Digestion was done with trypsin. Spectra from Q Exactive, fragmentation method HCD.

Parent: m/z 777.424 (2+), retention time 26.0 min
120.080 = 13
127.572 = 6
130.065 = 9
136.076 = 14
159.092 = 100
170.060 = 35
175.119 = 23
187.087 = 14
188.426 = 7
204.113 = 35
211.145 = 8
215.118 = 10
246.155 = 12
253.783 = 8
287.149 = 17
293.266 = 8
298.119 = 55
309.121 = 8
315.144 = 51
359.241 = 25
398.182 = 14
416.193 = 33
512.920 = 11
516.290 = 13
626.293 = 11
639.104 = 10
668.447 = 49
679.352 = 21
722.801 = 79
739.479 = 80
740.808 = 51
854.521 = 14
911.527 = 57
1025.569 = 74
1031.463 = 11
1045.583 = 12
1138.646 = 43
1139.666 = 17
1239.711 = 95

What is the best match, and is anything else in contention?
WQTLNGDAPLVIAR
Confidence: 0.99

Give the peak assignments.
imm W: 159.092
y1: 175.119
int PL: 211.145
y2: 246.155
a2: 287.149
b2-NH3: 298.119
b2: 315.144
y3: 359.241
b3-H2O: 398.182
b3: 416.193
b5-NH3: 626.293
y6: 668.447
y7: 739.479
y8: 854.521
y9: 911.527
y10: 1025.569
y11: 1138.646
y12: 1239.711

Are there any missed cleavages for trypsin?
No, none.

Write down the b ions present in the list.
b2 and b3.